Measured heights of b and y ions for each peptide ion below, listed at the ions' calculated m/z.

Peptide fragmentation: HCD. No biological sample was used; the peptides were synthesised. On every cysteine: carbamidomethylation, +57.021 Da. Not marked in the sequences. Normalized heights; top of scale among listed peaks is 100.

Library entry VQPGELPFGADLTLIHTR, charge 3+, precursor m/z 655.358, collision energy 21
	175.119	0.1 y(1)
	228.134	31.1 b(2)
	276.167	0.2 y(2)
	370.724	0.2 y(6)++
	413.226	0.8 y(3)
	427.266	0.3 y(7)++
	511.251	0.2 b(5)
	526.310	0.7 y(4)
	548.809	0.2 y(10)++
	622.343	0.8 y(11)++
	624.335	0.5 b(6)
	639.394	0.4 y(5)
	670.870	3.8 y(12)++
	727.412	1.4 y(13)++
	740.441	0.6 y(6)
	791.933	0.6 y(14)++
	820.444	1.1 y(15)++
	853.525	0.4 y(7)
	868.970	100.0 y(16)++
	925.478	0.3 b(9)
	968.552	0.3 y(8)
	1096.611	0.2 y(10)
	1111.542	0.2 b(11)
	1340.732	1.2 y(12)

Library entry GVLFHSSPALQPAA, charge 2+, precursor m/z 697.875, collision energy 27
	161.092	9.4 y(2)
	258.145	100.0 y(3)
	386.203	3.1 y(4)
	505.277	2.8 b(10)++
	554.309	4.7 b(5)
	569.306	5.5 b(11)++
	641.341	4.8 b(6)
	653.351	5.8 b(13)++
	728.373	10.7 b(7)
	896.462	13.2 b(9)
	1009.547	16.4 b(10)
	1137.605	70.7 b(11)

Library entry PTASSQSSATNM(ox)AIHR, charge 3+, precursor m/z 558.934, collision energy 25
	175.119	13.0 y(1)
	199.108	29.7 b(2)
	270.145	7.6 b(3)
	312.178	13.0 y(2)
	357.177	5.8 b(4)
	379.192	8.2 y(6)++
	425.262	10.1 y(3)
	429.716	11.4 y(7)++
	465.235	4.8 y(8)++
	496.299	10.4 y(4)
	508.751	7.2 y(9)++
	552.267	8.5 y(10)++
	572.267	7.6 b(6)
	643.334	14.4 y(5)
	659.299	5.2 b(7)
	659.812	15.5 y(12)++
	703.328	30.2 y(13)++
	738.847	100.0 y(14)++
	746.332	6.7 b(8)
	750.841	6.0 b(15)++
	757.377	16.5 y(6)
	789.370	61.4 y(15)++
	858.425	12.4 y(7)
	929.462	5.7 y(8)

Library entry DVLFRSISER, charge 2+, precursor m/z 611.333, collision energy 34
	175.119	67.5 y(1)
	215.103	24.8 b(2)
	304.162	2.4 y(2)
	328.187	10.7 b(3)
	374.209	1.4 y(6)++
	391.194	5.2 y(3)
	447.743	3.9 y(7)++
	475.255	1.2 b(4)
	504.278	11.0 y(4)
	504.285	11.0 y(8)++
	553.819	100.0 y(9)++
	591.310	19.1 y(5)
	631.356	4.3 b(5)
	718.388	1.5 b(6)
	747.411	0.5 y(6)
	831.472	2.9 b(7)
	918.504	2.6 b(8)
	1047.547	12.7 b(9)